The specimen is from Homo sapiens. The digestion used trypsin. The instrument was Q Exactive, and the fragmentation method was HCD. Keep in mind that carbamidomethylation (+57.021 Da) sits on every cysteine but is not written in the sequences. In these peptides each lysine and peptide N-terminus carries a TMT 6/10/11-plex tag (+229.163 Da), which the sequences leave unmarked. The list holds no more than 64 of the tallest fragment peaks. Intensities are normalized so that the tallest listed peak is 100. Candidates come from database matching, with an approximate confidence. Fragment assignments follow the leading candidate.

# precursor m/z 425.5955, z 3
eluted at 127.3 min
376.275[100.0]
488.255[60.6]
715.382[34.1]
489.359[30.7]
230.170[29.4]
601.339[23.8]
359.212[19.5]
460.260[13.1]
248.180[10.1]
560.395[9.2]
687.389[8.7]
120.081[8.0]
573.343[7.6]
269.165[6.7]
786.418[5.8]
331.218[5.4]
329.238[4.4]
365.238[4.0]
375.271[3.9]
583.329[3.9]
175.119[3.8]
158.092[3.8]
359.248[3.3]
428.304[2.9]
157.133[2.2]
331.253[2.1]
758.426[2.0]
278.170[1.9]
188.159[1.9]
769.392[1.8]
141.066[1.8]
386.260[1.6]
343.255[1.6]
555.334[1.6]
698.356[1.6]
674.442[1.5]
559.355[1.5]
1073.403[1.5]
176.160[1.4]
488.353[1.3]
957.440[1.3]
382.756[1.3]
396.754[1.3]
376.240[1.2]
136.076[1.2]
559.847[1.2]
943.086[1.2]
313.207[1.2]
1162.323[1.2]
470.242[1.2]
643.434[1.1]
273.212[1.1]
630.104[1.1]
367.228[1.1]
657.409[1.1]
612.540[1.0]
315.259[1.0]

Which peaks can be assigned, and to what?
y1 = 376.275, b2 = 488.255, b4 = 715.382, y2 = 489.359, whole tag = 230.170, b3 = 601.339, b1 = 359.212, a2 = 460.260, y3 = 560.395, a4 = 687.389, a3 = 573.343, b5 = 786.418, a1 = 331.218, b3-H2O = 583.329, y1-NH3 = 359.248, a5 = 758.426, b5-NH3 = 769.392, b4-NH3 = 698.356, y4 = 674.442, b2-H2O = 470.242, y4-NH3 = 657.409

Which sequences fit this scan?
1) EELNALK (98%)

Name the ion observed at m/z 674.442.
m/z 674.442 is due to y4, that is, the last 4 residues (NALK), charge 1+.

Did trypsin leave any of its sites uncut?
Count: 0.